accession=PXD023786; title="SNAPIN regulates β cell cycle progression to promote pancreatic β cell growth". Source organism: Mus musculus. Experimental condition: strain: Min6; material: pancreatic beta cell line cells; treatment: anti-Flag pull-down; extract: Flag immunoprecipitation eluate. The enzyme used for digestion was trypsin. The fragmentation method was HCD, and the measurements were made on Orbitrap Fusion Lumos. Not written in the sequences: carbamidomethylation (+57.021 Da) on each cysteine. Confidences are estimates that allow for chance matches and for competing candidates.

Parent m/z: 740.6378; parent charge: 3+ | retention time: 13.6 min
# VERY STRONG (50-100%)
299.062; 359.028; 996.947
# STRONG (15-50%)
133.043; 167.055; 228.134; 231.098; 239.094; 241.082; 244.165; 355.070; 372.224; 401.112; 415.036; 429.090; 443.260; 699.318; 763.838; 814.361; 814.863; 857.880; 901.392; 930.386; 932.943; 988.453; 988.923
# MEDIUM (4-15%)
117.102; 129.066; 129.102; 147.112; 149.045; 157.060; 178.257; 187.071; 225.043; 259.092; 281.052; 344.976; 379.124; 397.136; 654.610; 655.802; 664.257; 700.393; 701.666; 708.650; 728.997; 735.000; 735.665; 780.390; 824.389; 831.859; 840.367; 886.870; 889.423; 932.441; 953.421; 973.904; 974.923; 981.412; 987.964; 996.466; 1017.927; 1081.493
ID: EECSSTESTQQEHEDAPGAK 0.99
Modifications: only the fixed ones; Formula: C86H134N26O41S; Theoretical neutral mass: 2218.8920 Da; Precursor error: -0.2 ppm; Cleavages seen: 12 of 19; From protein: Pleckstrin homology-like domain family B member 1 (Phldb1, Q6PDH0); Stretches of unproven order: T9-Q10, Q11-E12, H13-D15, P17-A19
Identified fragments: 129.102 y1-H2O+; 133.043 Imm-C(cam); 147.112 y1+; 231.098 a2+; 241.082 b2-H2O+; 259.092 b2+; 372.224 y4+; 401.112 b3-H2O+; 443.260 y5+; 654.610 y18+++; 655.802 y12++; 699.318 y13++; 763.838 y14++; 814.361 y15++; 814.863 y15++ isotope; 824.389 y8+; 857.880 y16++; 901.392 y17++; 981.412 y18++; 1081.493 y10+